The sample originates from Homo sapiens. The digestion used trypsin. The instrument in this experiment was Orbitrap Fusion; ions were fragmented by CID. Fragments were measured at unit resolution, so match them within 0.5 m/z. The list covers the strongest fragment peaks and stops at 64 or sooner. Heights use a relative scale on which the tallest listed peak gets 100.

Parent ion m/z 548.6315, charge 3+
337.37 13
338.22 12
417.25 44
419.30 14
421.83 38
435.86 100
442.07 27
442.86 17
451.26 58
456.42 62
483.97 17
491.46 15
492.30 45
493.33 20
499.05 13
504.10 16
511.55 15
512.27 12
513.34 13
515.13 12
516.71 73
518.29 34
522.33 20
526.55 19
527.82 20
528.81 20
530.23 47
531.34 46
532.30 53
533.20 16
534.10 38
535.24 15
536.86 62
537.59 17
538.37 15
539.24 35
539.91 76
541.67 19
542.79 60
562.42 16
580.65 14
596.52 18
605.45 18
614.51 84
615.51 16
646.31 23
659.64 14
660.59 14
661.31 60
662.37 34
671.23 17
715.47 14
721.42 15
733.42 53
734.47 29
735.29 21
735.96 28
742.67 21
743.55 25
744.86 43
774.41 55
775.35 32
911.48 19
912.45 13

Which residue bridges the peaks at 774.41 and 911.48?
Gap 137.07: histidine (H), residue mass 137.06.

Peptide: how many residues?
Residue count: 11.

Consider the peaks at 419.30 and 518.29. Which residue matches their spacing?
The residue mass of valine (V) is 99.07, which matches the gap of 98.99.

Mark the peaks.
417.25 y3
532.30 y4
661.31 y5
774.41 y6
911.48 y7
456.42 y7^2
419.30 b1
518.29 b2
733.42 b4
435.86 b5^2
492.30 b6^2
614.51 b8^2
605.45 b3 or b8-H2O^2
542.79 p-H2O^3
533.20 y4 M+1
662.37 y5 M+1
734.47 b4 M+1
775.35 y6 M+1
912.45 y7 M+1

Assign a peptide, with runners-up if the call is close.
(+304.21)-NVSQHLEDLER (99%)

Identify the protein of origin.
Utrophin (UTRN, P46939), residues 782 to 792.